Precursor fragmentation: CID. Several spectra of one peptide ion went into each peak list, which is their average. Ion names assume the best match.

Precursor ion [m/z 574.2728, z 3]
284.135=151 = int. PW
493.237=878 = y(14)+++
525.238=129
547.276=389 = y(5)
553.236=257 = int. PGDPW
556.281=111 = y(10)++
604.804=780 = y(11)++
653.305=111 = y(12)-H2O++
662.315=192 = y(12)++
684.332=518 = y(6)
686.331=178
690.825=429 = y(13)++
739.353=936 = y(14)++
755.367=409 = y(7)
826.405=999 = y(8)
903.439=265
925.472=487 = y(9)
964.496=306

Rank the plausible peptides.
DGAPGDPWVAAHGDLSR (confidence 99%)